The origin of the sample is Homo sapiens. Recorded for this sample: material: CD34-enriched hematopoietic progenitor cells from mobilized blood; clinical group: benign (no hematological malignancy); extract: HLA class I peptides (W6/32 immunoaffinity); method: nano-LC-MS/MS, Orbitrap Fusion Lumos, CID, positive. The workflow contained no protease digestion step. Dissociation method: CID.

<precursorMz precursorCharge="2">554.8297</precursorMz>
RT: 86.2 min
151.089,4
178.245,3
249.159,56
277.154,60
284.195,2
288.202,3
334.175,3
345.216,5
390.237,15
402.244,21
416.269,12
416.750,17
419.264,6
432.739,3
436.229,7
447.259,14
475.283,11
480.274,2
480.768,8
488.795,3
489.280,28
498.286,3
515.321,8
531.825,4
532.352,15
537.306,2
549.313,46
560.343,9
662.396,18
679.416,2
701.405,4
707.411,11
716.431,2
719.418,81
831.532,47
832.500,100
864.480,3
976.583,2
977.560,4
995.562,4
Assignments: 288.202 -> y2 +RL, 402.244 -> y3 +N, 549.313 -> y4 +F, 662.396 -> y5 +L, 719.418 -> y6 +G, 832.500 -> y7 +L, 416.750 -> y7^2, 995.562 -> y8 +Y, 498.286 -> y8^2, 277.154 -> b2 +LY, 390.237 -> b3 +L, 447.259 -> b4 +G, 560.343 -> b5 +L, 707.411 -> b6 +F, 977.560 -> b8 +NR, 489.280 -> b8^2, 480.274 -> b8-H2O^2, 480.768 -> b8-NH3^2, 249.159 -> a2, 419.264 -> a4, 679.416 -> a6, 284.195 -> internal LGL, 334.175 -> internal YLG
Candidate peptides:
- LYLGLFNRL - 99%
PTMs: none
Calculated mass: 1107.6441 Da
Backbone bonds with an ion: 8 of 8
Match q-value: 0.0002
Protein's organism: Homo sapiens
Measured neutral mass: 1107.645 Da
Residues whose order the peaks leave open: none